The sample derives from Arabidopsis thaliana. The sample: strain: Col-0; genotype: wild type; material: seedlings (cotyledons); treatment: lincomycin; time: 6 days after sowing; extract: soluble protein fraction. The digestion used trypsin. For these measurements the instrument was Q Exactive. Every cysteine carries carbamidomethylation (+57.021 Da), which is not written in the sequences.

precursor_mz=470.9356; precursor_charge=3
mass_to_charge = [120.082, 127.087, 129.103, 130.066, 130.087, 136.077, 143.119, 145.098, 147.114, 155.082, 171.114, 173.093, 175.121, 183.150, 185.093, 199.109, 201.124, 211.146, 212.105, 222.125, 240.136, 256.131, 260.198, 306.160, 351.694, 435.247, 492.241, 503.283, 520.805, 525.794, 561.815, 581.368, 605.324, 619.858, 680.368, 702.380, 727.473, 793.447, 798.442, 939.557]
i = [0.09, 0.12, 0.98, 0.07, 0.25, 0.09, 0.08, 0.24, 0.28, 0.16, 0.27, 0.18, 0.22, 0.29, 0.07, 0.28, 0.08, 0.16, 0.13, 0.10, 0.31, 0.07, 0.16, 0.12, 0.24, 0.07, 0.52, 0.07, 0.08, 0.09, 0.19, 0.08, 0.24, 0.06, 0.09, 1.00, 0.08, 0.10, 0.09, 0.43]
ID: ATTPTPDKEPLLK - 99%
PTMs: none
Chemical formula: C63H107N15O21
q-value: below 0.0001
Precursor neutral mass: 1409.785 Da
Assignments:
129.10 y1-H2O+
939.56 y8+
147.11 y1+
130.09 y1-NH3+
145.10 a2+
173.09 b2+
155.08 b2-H2O+
260.20 y2+
680.37 internal PDKEPL
727.47 y6+
520.81 y9++
581.37 y5-H2O+
256.13 b3-H2O+
619.86 y11++